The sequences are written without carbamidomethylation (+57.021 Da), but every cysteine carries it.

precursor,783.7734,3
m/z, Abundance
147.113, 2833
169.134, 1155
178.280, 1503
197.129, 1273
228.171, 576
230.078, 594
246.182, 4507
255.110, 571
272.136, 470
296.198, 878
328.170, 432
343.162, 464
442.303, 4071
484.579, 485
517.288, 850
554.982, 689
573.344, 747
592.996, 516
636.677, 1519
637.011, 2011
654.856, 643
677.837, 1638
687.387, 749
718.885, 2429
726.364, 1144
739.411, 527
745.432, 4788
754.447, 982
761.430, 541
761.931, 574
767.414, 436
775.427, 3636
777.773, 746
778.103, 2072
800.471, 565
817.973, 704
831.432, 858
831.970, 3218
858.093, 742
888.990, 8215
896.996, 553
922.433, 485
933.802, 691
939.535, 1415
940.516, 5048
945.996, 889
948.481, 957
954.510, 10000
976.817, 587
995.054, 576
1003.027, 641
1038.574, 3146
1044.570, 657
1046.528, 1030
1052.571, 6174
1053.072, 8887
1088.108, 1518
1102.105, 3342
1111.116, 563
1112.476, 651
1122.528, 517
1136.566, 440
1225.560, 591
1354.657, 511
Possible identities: {"DRSLPAVVRENAQLLNMPVVK": 0.99}
Modified residues: none; Chemical formula: C102H177N31O30S; Calculated mass: 2348.2998 Da; Precursor neutral mass: 2348.298 Da; Residues the ladder does not order: S3-L4, P5-V7, V8-A12, P18-V19
Identified fragments:
147.113: y1
246.182: y2
442.303: y4
573.344: y5
687.387: y6
800.471: y7
939.535: y17++
745.432: y20+++
272.136: b2
739.411: b7
654.856: b12++
718.885: b13++
775.427: b14++
831.970: b15++
888.990: b16++
954.510: b17++
1052.571: b19++
1102.105: b20++
228.171: y2-H2O
255.110: b2-NH3
945.996: b17-NH3++
777.773: prec-H2O+++
778.103: prec-NH3+++
169.134: int PV-CO
197.129: int PV
296.198: int PVV
328.170: int MPV
1053.072: b19++ M+1

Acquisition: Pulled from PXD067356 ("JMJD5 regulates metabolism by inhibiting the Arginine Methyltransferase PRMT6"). The study covers Homo sapiens and Mus musculus. Proteolysis: trypsin. Instrument and fragmentation method: Orbitrap Fusion Lumos, HCD.